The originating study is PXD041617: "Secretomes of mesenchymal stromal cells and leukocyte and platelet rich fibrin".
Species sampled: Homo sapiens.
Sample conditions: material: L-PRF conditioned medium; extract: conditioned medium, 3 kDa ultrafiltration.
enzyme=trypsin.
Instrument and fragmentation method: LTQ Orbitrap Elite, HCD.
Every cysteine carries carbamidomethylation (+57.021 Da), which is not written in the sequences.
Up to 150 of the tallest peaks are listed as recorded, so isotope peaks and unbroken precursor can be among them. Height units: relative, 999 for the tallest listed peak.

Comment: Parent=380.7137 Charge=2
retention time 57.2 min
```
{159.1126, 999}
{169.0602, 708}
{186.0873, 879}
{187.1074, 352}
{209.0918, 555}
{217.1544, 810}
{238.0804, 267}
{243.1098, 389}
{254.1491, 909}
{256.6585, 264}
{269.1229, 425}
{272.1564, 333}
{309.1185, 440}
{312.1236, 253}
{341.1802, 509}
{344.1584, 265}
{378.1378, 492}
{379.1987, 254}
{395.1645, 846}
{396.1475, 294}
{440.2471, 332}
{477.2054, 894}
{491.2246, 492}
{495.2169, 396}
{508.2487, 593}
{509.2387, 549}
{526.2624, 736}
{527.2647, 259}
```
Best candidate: GQGTLSVV (95%)
Mods: none
Order not shown by the fragments: G1-Q2, L5-S6
Peak labels: 169.0602 is b2-17 | 186.0873 is b2 | 217.1544 is y2 | 243.1098 is b3 | 344.1584 is b4 | 526.2624 is b6-18 | 527.2647 is b6-18 13C